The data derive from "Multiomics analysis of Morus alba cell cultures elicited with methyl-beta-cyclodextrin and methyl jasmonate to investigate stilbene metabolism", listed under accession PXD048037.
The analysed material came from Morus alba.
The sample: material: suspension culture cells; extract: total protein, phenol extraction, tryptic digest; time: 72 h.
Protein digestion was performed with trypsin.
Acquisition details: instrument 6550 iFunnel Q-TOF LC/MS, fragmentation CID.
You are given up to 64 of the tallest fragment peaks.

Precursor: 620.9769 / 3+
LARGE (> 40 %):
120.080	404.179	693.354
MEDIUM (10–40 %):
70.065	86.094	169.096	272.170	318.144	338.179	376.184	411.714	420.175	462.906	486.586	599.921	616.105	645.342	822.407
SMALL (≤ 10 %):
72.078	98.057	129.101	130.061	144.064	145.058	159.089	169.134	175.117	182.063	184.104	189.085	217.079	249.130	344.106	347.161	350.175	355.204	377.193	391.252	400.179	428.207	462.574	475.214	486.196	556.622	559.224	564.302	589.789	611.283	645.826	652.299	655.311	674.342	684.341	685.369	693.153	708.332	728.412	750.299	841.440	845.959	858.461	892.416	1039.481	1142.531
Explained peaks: y1 = 175.117 | y2 = 338.179 | y7 = 822.407 | b7 = 892.416 | b8 = 1039.481 | y6-NH3 = 708.332 | imm. P = 70.065 | imm. L/I = 86.094 | imm. F = 120.080 | imm. W = 159.089
Top candidate: KYDLEGWFPASQTYR 90%
Modifications: none
Calculated monoisotopic mass: 1859.8842 Da
Share of listed intensity explained: 25%
Bond coverage: 4 of 14
Protein match: serine--tRNA ligase (L484_001167, W9RWJ2)
Observed mass: 1859.909 Da
Residues whose order the peaks leave open: K1-W7, P9-T13